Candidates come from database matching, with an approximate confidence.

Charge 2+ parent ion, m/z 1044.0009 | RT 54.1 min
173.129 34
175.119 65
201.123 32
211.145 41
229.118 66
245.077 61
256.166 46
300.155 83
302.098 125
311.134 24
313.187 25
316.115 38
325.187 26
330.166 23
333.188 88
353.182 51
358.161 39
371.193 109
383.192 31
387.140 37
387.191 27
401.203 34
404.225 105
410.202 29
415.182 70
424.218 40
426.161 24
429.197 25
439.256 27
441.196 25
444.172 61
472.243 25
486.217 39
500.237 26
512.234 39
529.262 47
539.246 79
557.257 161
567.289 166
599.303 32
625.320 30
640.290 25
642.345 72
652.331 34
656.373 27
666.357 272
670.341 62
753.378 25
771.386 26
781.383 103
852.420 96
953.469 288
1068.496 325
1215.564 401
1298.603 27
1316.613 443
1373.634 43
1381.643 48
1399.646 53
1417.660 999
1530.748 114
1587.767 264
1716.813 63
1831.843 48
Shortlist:
- AALDEGITTFDTADVYAGTR - 99%
Mods: none
Formula: C90H139N23O34
Calculated monoisotopic mass: 2085.9855 Da
Explained intensity: 87%
Bond coverage: 16 of 19
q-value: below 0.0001
Protein: Potassium channel beta chain (FRAAL5130, Q0RFH3)
Residues: 39-58
Neutral mass: 2085.987 Da
Ions assigned: y_1 (175.119) | internal LD-CO (201.123) | internal LD (229.118) | internal DE (245.077) | b_3 (256.166) | internal ALD (300.155) | internal DEG (302.098) | y_3 (333.188) | b_4-H2O (353.182) | internal LDE (358.161) | b_4 (371.193) | internal EGIT (401.203) | y_4 (404.225) | internal LDEG (415.182) | internal ALDE (429.197) | a_5 (472.243) | b_5 (500.237) | a_6 (529.262) | b_6-H2O (539.246) | b_6 (557.257) | y_5 (567.289) | a_7 (642.345) | b_7-H2O (652.331) | y_6 (666.357) | b_7 (670.341) | b_8-H2O (753.378) | b_8 (771.386) | y_7 (781.383) | y_8 (852.420) | y_9 (953.469) | y_10 (1068.496) | y_11 (1215.564) | y_12-H2O (1298.603) | y_12 (1316.613) | y_13-H2O (1399.646) | y_13 (1417.660) | y_14 (1530.748) | y_15 (1587.767) | y_16 (1716.813) | y_17 (1831.843)

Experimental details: Origin (species): Frankia alni ACN14a. The sample: strain: ACN14a. Enzymatic digestion was performed using trypsin. Which instrument? Q Exactive.